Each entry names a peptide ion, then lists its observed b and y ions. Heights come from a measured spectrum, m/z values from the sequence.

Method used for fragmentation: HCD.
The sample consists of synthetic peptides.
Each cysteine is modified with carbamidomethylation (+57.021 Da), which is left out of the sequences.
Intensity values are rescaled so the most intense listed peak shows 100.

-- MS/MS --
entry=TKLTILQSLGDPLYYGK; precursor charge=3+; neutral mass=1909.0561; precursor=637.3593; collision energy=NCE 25
147.113  1 [y1], 204.134  11 [y2], 230.150  11 [b2], 335.729  4 [b6(2+)], 343.234  3 [b3]
367.198  17 [y3], 370.703  33 [y6(2+)], 399.758  8 [b7(2+)], 428.216  4 [y7(2+)], 443.274  10 [b8(2+)]
444.282  8 [b4], 499.816  2 [b9(2+)], 513.269  5 [y9(2+)], 528.327  1 [b10(2+)], 530.261  12 [y4]
556.785  2 [y10(2+)], 557.366  22 [b5], 585.840  6 [b11(2+)], 620.814  4 [y11(2+)], 643.345  4 [y5]
670.450  19 [b6], 677.356  2 [y12(2+)], 740.398  64 [y6], 772.440  3 [b14(2+)], 798.508  10 [b7]
855.425  15 [y7], 885.540  23 [b8], 912.446  100 [y8], 998.624  2 [b9], 1025.530  12 [y9]
1055.646  1 [b10], 1112.562  26 [y10], 1170.673  6 [b11], 1240.621  2 [y11]

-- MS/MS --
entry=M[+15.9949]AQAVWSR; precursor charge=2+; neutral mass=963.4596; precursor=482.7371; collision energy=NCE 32
175.119  15 [y1], 219.080  22 [b2], 262.151  22 [y2], 274.153  2 [y4(2+)], 347.138  27 [b3]
418.175  10 [b4], 448.230  65 [y3], 517.244  2 [b5], 547.299  44 [y4], 618.336  100 [y5]
746.394  80 [y6], 817.432  31 [y7]

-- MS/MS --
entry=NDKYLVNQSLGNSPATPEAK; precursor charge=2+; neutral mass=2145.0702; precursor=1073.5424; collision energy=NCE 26
444.245  100 [y4], 521.235  33 [b4], 634.320  33 [b5], 713.383  33 [y7], 733.388  50 [b6]
800.415  33 [y8], 959.007  33 [y18(2+)], 971.479  33 [y10], 1171.595  33 [y12], 1413.697  33 [y14]
1512.765  17 [y15]

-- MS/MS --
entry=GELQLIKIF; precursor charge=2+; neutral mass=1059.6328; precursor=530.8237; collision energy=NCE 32
166.086  59 [y1], 187.071  72 [b2], 279.170  39 [y2], 300.155  45 [b3], 407.265  100 [y3]
428.214  25 [b4], 437.792  11 [y7(2+)], 520.349  48 [y4], 541.298  43 [b5], 633.433  70 [y5]
654.382  27 [b6], 761.492  41 [y6], 895.561  17 [b8]

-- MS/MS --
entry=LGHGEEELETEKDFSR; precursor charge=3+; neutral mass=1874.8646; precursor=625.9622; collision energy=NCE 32
171.113  3 [b2], 175.119  10 [y1], 262.151  5 [y2], 308.172  34 [b3], 326.674  17 [y5(2+)]
365.193  7 [b4], 376.664  5 [b7(2+)], 391.196  5 [y6(2+)], 409.219  36 [y3], 433.206  5 [b8(2+)]
441.719  36 [y7(2+)], 494.236  7 [b5], 497.727  7 [b9(2+)], 506.241  10 [y8(2+)], 524.246  50 [y4]
548.251  2 [b10(2+)], 562.783  19 [y9(2+)], 623.278  9 [b6], 627.304  9 [y10(2+)], 652.341  43 [y5]
691.825  12 [y11(2+)], 734.334  10 [b13(2+)], 752.321  38 [b7], 756.347  12 [y12(2+)], 781.384  28 [y6]
784.857  100 [y13(2+)], 853.387  10 [y14(2+)], 865.405  21 [b8], 881.898  9 [y15(2+)], 882.432  50 [y7]
994.448  16 [b9], 1011.474  22 [y8], 1095.495  2 [b10], 1124.558  7 [y9], 1224.538  2 [b11]
1253.601  2 [y10]

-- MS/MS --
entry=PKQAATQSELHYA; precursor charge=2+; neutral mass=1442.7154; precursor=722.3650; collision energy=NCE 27
226.155  87 [b2], 253.118  17 [y2], 354.214  48 [b3], 390.177  43 [y3], 425.251  17 [b4]
496.288  26 [b5], 503.261  17 [y4], 596.309  100 [b11(2+)], 609.791  9 [y11(2+)], 632.304  4 [y5]
673.839  43 [y12(2+)], 677.841  70 [b12(2+)], 719.336  13 [y6], 725.394  9 [b7], 812.426  4 [b8]
847.394  9 [y7], 941.469  17 [b9], 948.442  30 [y8], 1019.479  35 [y9], 1054.553  35 [b10]
1090.516  48 [y10], 1191.612  9 [b11], 1218.575  39 [y11]

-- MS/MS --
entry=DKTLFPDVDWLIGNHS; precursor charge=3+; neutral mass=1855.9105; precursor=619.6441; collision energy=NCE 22
106.050  2 [y1], 243.109  5 [y2], 244.129  2 [b2], 264.132  11 [y5(2+)], 320.674  10 [y6(2+)]
357.152  6 [y3], 409.208  2 [b7(2+)], 413.714  13 [y7(2+)], 414.173  74 [y4], 458.261  9 [b4]
458.742  4 [b8(2+)], 471.227  4 [y8(2+)], 516.256  5 [b9(2+)], 520.762  1 [y9(2+)], 527.257  100 [y5]
605.329  36 [b5], 609.295  21 [b10(2+)], 626.801  26 [y11(2+)], 640.341  40 [y6], 665.838  27 [b11(2+)]
700.336  7 [y12(2+)], 722.380  7 [b12(2+)], 750.890  2 [b13(2+)], 817.409  9 [b7], 826.421  11 [y7]
916.477  6 [b8], 941.448  9 [y8], 1031.504  18 [b9], 1217.584  13 [b10], 1330.668  5 [b11]

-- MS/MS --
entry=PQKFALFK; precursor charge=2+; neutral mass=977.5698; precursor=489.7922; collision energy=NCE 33
147.113  100 [y1], 226.119  59 [b2], 294.181  57 [y2], 313.189  3 [y5(2+)], 354.214  14 [b3]
407.265  18 [y3], 478.302  20 [y4], 501.282  11 [b4], 572.319  13 [b5], 625.371  33 [y5]
685.403  18 [b6], 753.466  68 [y6], 832.472  21 [b7], 881.524  29 [y7]

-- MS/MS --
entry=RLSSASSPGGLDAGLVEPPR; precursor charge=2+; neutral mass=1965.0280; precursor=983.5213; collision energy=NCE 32
175.119  14 [y1], 272.172  3 [y2], 369.224  100 [y3], 498.267  6 [y4], 602.326  4 [b6]
628.815  4 [b14(2+)], 689.358  10 [b7], 838.478  74 [y8], 953.505  4 [y9], 1013.537  5 [b11]
1128.564  59 [b12], 1256.623  4 [b14], 1277.685  11 [y13], 1451.749  6 [y15], 1468.775  6 [b16]
1597.818  57 [b17], 1696.850  4 [y18], 1809.934  5 [y19]

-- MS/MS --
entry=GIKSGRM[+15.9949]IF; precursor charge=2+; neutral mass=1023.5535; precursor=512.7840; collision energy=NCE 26
166.086  5 [y1], 171.113  11 [b2], 299.208  5 [b3], 373.703  9 [b7(2+)], 386.240  11 [b4]
427.731  100 [y7(2+)], 430.245  28 [b8(2+)], 484.273  6 [y8(2+)], 639.328  19 [y5], 726.360  93 [y6]
746.398  3 [b7], 854.455  41 [y7]

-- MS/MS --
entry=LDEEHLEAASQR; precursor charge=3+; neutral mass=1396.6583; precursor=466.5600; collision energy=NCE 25
175.119  4 [y1], 229.118  9 [b2], 312.635  7 [b5(2+)], 358.161  11 [b3], 369.177  2 [b6(2+)]
390.210  6 [y3], 433.698  3 [b7(2+)], 456.238  10 [y8(2+)], 461.247  6 [y4], 469.217  2 [b8(2+)]
504.735  1 [b9(2+)], 520.760  7 [y9(2+)], 532.284  9 [y5], 585.281  30 [y10(2+)], 624.262  5 [b5]
642.794  100 [y11(2+)], 661.326  10 [y6], 774.410  5 [y7], 937.426  1 [b8]

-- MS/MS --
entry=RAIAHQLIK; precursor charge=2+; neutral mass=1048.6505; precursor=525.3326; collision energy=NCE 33
147.113  13 [y1], 260.197  10 [y2], 275.166  6 [b5(2+)], 339.196  100 [b6(2+)], 341.230  1 [b3]
395.738  45 [b7(2+)], 412.267  4 [b4], 452.280  6 [b8(2+)], 501.340  1 [y4], 549.326  27 [b5]
677.384  13 [b6], 790.468  12 [b7], 903.552  6 [b8]